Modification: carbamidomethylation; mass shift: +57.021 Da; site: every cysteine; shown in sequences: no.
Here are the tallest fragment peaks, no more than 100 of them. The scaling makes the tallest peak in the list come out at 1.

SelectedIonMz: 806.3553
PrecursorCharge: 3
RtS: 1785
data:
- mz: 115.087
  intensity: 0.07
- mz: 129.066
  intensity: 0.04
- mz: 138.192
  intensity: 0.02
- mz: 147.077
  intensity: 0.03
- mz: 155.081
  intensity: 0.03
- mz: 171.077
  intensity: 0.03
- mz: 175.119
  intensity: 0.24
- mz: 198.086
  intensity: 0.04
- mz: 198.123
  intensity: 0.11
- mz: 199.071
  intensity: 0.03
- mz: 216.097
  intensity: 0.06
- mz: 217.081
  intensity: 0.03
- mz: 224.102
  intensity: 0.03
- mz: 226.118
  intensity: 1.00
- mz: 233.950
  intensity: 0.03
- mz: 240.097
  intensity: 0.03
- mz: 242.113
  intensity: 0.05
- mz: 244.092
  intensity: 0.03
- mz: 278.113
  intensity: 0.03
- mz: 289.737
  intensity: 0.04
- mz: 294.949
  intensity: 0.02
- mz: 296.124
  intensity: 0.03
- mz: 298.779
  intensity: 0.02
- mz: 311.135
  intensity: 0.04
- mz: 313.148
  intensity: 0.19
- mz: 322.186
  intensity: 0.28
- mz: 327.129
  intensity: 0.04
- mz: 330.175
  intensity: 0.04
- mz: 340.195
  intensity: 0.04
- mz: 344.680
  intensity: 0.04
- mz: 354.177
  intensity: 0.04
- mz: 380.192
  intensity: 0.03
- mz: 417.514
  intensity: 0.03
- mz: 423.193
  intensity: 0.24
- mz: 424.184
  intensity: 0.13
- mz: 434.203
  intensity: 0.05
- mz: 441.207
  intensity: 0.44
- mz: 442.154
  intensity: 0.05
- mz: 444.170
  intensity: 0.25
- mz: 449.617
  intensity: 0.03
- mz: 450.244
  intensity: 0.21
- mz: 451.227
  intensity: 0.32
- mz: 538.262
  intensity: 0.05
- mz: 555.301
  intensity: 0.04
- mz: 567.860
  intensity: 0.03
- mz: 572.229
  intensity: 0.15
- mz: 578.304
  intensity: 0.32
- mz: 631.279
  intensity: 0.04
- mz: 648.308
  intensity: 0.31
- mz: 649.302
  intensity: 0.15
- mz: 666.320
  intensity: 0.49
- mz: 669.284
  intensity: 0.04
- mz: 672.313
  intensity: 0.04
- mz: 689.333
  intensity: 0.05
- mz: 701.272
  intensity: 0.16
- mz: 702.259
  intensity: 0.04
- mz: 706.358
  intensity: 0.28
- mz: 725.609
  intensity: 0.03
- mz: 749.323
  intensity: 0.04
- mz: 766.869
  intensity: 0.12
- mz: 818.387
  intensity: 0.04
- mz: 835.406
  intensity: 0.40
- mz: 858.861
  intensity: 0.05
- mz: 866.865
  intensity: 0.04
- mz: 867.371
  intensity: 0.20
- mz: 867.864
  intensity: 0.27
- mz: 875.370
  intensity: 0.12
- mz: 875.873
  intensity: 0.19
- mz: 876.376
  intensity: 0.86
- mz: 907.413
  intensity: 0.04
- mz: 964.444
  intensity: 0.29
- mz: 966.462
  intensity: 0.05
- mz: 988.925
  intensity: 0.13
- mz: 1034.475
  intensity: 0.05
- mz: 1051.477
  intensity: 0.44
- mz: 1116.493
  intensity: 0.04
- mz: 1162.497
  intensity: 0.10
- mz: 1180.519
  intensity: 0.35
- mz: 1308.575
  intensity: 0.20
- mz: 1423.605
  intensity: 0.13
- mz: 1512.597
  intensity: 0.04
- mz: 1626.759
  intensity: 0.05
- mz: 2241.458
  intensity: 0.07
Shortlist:
- QSPQPQPGSSDQESEEQQQFR: 0.99
Mods: none
Molecular formula: C98H149N31O41
Precursor error: -3.6 ppm
Explained intensity: 80%
Organism: Homo sapiens
Order not shown by the fragments: Q1-S2, P7-S9
Marked peaks:
155.081  int PG
175.119  y1+
198.086  b2-H2O+
198.123  int PQ-CO
199.071  b2-NH3+
216.097  b2+
217.081  int ES
224.102  int PGS-H2O
226.118  int PQ
242.113  int PGS
244.092  int DQ
296.124  b3-NH3+
313.148  b3+
322.186  y2+
354.177  int QPQ
380.192  int PQPG
423.193  b4-H2O+
424.184  b4-NH3+
441.207  b4+
444.170  int PGSSD
450.244  y3+
451.227  int PQPQ
538.262  b5+
572.229  int PGSSDQ
578.304  y4+
648.308  b6-H2O+
666.320  b6+
689.333  y5-NH3+
706.358  y5+
835.406  y6+
867.371  y15-H2O++
867.864  y15-NH3++
876.376  y15++
907.413  b9+
964.444  y7+
988.925  y17++
1051.477  y8+
1162.497  y9-H2O+
1180.519  y9+
1308.575  y10+
1423.605  y11+

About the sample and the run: The sample derives from Homo sapiens. Proteolytic enzyme: trypsin. Fragmentation: HCD.